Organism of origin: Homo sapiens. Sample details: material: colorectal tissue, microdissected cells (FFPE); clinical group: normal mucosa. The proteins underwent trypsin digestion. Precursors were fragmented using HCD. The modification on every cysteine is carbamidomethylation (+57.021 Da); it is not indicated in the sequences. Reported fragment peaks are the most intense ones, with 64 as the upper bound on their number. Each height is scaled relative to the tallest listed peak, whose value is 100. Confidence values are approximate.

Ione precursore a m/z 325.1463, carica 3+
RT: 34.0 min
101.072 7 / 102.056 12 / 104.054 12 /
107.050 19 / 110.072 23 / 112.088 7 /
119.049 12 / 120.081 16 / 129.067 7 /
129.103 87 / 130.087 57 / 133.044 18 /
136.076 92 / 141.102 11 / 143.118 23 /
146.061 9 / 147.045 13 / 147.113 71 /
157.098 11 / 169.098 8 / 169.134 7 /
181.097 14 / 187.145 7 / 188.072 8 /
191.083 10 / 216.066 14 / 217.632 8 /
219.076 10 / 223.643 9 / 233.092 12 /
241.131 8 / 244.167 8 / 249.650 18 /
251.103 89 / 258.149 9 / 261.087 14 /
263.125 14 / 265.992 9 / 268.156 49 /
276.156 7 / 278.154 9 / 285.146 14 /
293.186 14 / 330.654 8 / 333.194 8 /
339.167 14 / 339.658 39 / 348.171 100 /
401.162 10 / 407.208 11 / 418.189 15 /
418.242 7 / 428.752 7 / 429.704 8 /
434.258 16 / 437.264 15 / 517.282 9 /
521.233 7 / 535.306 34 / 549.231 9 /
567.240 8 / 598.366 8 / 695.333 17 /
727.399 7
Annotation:
104.054: Imm-M
112.088: Imm-R-NH3
129.103: y1-H2O
130.087: y1-NH3
133.044: Imm-C(cam)
136.076: Imm-Y
147.113: y1
217.632: y3^2
251.103: a2
261.087: b2-H2O
268.156: y4^2
278.154: y2
339.167: y5-H2O^2
339.658: y5-NH3^2
348.171: y5^2
418.189: internal CTR
429.704: y6^2
434.258: y3
535.306: y4
549.231: internal CTRM
695.333: y5
Candidate sequences: {"DYCTRMK": 0.99}
PTMs: only the fixed ones | Formula: C39H64N12O13S2 | Backbone bonds with an ion: 6 of 6 | Organism: Homo sapiens | Observed mass: 972.417 Da | Residues whose order the peaks leave open: none